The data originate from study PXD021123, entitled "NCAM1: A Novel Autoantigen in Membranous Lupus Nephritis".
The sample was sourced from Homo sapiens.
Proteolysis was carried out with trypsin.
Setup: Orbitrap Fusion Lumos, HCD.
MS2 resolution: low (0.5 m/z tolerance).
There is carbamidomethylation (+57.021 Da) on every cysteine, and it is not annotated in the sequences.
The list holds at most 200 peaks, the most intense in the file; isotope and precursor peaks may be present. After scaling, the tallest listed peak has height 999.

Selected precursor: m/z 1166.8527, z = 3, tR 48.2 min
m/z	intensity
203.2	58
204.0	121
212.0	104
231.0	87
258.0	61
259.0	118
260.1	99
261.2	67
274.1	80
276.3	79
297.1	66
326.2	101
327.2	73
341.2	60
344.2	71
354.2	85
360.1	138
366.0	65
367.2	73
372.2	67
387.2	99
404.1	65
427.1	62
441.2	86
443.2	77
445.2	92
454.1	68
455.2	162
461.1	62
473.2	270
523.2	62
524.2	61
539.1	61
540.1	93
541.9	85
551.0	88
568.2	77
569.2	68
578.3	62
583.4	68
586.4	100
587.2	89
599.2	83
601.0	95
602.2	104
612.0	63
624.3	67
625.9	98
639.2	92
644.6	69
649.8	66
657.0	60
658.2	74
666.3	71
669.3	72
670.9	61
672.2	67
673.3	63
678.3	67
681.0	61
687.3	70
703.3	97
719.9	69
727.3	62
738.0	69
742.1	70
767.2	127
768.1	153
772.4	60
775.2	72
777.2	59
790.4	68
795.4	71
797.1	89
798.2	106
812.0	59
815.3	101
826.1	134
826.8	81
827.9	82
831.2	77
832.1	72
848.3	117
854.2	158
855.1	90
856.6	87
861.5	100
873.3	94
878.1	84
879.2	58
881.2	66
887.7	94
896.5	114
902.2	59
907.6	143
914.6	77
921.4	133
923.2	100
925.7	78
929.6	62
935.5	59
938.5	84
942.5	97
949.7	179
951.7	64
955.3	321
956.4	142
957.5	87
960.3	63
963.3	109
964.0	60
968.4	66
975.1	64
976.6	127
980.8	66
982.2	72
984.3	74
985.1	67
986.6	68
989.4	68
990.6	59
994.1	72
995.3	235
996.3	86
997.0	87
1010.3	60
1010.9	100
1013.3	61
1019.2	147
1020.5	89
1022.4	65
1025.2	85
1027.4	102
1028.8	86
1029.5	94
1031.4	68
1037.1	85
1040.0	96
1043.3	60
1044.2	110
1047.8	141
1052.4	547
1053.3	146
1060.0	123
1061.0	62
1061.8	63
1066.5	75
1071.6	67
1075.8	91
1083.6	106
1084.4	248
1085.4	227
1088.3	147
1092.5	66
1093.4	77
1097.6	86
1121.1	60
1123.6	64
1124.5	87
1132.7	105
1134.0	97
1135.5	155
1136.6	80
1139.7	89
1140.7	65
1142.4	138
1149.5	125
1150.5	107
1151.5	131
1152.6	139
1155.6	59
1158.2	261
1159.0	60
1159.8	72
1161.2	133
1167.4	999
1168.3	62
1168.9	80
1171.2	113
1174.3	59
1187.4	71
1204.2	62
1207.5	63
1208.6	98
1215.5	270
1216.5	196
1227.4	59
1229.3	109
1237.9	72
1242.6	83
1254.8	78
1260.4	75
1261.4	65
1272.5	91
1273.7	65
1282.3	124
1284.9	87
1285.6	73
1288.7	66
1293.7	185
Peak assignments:
| m/z | ion |
|---|---|
| 404.1 | y3 |
| 767.2 | y6 |
| 854.2 | y7 |
| 955.3 | y8 |
| 1084.4 | y9 |
| 344.2 | b3 |
| 473.2 | b4 |
| 815.3 | b7 |
| 1142.4 | y19++ or b20++ |
| 1215.5 | y10 or b11 |
| 855.1 | y7 iso1 |
| 956.4 | y8 iso1 |
Likeliest peptide: LTEELQTVEN(deam)GYHDNPTLEVMETSSEM(ox)QEK
Confidence: fair, 75%
Not ruled out: LTEELQTVENGYHDN(deam)PTLEVMETSSEM(ox)QEK (speculative, 15%); anything else (speculative, 10%)
Localization is not certain.
Protein: Podocalyxin (PODXL, O00592) | Organism: Homo sapiens | Measured neutral mass: 3497.536 Da